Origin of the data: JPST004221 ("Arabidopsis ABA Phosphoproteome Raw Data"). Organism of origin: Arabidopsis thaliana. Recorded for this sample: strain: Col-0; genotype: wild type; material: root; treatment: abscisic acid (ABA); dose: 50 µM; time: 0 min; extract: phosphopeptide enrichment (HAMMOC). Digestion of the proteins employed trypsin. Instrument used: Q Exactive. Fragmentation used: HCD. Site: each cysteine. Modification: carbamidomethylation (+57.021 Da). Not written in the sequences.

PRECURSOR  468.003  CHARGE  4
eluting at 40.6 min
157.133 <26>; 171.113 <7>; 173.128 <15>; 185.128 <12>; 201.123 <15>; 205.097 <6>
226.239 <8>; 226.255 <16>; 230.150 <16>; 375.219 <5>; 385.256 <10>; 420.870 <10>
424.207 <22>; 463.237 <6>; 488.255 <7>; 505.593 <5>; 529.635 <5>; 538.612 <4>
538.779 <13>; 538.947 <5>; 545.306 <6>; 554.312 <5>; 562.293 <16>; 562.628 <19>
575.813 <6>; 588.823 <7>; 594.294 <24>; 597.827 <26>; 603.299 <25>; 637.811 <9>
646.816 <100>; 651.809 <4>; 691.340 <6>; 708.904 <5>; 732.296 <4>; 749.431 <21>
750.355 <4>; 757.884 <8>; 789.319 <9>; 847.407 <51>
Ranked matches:
#1 ALAVVEKPIEEHT[+79.9663]PKK - 60%
#2 none of these - 40%
Marked peaks: a2 at 157.13; b2 at 185.13; y12+++ at 505.59; y13+++ at 538.61; y13+++ isotope at 538.95; y14+++ at 562.29; y14+++ isotope at 562.63; y12++ at 757.88